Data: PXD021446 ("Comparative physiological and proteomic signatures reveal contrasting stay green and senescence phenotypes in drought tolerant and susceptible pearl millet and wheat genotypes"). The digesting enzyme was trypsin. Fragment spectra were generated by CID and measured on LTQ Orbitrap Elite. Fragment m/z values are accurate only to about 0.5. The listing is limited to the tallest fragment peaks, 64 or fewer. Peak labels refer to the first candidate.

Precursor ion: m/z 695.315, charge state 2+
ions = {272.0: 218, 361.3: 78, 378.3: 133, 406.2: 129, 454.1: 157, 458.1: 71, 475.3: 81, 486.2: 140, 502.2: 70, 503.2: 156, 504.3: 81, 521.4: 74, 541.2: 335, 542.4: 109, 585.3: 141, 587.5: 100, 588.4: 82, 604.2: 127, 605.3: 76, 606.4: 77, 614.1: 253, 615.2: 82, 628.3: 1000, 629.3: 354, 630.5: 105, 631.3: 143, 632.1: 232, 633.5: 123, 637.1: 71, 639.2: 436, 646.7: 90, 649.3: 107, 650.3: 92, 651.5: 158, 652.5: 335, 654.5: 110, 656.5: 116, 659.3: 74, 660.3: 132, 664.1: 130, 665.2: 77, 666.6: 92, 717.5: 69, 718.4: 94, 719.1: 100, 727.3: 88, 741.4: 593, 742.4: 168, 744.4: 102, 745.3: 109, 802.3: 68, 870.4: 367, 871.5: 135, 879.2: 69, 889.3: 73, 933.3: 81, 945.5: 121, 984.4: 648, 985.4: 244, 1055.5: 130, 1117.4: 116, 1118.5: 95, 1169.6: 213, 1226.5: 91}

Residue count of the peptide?
14 residues long.

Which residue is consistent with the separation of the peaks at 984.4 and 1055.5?
The residue matching the gap of 71.1 is alanine (A), residue mass 71.0.

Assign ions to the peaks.
y4 = 454.1; y5 +S = 541.2; y6 +S = 628.3; y7 +L = 741.4; y8 +E = 870.4; y9 +N = 984.4; y10 +A = 1055.5; y12 +GG = 1169.6; y12^2+ = 585.3; y13 +G = 1226.5; b5 = 406.2; b7 +NE = 649.3; b6-H2O = 502.2; b6-NH3 = 503.2; b7-H2O = 631.3; b7-NH3 = 632.1; b8-H2O = 744.4; b8-NH3 = 745.3; a5 = 378.3; y5 M+1 = 542.4; y6 M+1 = 629.3; y7 M+1 = 742.4; y8 M+1 = 871.5; y9 M+1 = 985.4

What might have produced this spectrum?
YGGGANELSSGYSK 0.99

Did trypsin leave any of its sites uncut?
Missed sites: 0.

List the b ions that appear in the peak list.
b5 and b7.

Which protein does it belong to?
Uncharacterized protein (LOC123046093, A0A3B6CCF0, Triticum aestivum), residues 158 to 171; it is shared, with other genes numbering 1.

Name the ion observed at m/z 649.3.
That's b7 at m/z 649.3, in other words the first 7 residues (YGGGANE), charge 1+.